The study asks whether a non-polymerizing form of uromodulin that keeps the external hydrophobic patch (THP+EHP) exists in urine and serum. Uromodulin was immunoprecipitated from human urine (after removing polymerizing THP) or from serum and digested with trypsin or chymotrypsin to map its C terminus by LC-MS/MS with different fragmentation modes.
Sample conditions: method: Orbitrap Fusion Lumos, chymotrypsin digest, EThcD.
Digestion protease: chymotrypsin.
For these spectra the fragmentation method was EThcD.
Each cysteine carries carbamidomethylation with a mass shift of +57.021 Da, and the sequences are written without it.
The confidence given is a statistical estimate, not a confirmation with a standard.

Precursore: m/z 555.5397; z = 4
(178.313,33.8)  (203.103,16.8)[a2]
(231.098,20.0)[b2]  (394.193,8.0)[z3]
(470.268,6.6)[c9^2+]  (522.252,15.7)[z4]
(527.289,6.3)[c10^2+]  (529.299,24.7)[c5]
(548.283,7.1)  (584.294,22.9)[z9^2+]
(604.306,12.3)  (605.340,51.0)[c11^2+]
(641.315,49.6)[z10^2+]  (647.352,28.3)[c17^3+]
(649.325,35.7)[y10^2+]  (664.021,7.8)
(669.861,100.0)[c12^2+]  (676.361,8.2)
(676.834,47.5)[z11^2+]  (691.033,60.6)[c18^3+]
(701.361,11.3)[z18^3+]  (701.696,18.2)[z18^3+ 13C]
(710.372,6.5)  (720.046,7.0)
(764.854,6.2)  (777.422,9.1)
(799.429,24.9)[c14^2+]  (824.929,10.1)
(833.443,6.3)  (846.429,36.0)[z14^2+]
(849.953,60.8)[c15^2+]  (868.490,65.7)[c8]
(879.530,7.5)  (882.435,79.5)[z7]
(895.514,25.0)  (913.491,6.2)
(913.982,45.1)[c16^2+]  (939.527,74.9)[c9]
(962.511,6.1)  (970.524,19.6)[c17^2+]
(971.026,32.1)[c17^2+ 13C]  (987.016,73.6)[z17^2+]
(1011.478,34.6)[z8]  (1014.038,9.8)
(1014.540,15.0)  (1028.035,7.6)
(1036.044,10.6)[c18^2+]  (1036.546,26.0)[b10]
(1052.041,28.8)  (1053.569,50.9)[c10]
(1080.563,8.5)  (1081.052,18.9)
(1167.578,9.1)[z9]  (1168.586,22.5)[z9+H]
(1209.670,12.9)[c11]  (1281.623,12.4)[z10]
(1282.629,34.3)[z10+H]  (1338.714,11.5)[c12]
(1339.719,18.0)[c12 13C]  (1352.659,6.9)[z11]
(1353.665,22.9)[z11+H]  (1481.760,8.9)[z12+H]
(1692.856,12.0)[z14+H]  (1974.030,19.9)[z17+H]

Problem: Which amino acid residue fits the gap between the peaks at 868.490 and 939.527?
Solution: The residue matching the gap of 71.037 is alanine (A), residue mass 71.037.

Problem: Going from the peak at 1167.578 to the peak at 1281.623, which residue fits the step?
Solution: Gap of 114.045 observed, consistent with residue mass 114.043 for asparagine (N).

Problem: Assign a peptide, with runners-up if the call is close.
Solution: TEAPLNPKANREKMTQIMF, very strong, 99%

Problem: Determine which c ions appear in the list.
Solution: c5, c8, c9, c10, c11, c12, c14, c15, c16, c17 and c18.